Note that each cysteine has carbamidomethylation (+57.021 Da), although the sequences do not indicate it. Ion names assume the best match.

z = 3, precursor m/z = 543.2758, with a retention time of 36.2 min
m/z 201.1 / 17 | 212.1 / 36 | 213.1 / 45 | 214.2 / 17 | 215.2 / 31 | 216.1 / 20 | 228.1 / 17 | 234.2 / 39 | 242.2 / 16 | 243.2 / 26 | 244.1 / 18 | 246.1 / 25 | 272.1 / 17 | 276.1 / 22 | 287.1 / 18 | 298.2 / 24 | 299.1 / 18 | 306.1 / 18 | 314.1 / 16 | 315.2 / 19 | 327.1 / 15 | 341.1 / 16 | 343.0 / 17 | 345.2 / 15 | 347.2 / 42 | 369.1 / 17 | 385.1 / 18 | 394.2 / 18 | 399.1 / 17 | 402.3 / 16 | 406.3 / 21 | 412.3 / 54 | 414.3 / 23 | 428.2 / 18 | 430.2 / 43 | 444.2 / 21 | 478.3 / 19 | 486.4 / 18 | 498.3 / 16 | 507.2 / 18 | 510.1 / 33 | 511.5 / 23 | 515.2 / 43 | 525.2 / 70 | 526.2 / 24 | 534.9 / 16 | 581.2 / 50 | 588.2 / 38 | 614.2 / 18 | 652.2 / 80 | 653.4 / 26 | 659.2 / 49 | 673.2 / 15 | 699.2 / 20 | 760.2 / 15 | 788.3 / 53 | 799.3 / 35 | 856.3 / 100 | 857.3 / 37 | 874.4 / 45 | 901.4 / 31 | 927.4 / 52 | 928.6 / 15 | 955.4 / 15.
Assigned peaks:
mz,ion
856.3,y7
525.2,y4-H2O
857.3,y7 iso1
901.4,b9
526.2,y4-H2O iso1
406.3,y3
478.3,y8²⁺
614.2,y5
369.1,b4-NH3
534.9,y9²⁺
673.2,b7
955.4,y8
ID: QAEGSSIVELAHQMK (confidence 0.90)
Molecular formula: C68H114N20O24S; Intensity explained: 21%; Bonds covered: 6 of 14; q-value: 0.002; Source protein: ATP-dependent RecD2 DNA helicase (recD2, O34481); Species: Bacillus subtilis; Observed mass: 1626.806 Da

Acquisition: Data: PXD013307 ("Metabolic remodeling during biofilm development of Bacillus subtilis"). Organism(s): Bacillus subtilis subsp. subtilis NCIB 3610 = ATCC 6051 = DSM 10. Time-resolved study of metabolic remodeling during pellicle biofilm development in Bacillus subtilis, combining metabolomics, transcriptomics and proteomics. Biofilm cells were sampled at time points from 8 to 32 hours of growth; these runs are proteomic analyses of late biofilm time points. Experimental condition: strain: NCIB 3610; material: pellicle biofilm cells; time: 32 h. Digestion was done with trypsin. Fragmentation was carried out by HCD. MS2 resolution: low (0.5 m/z tolerance).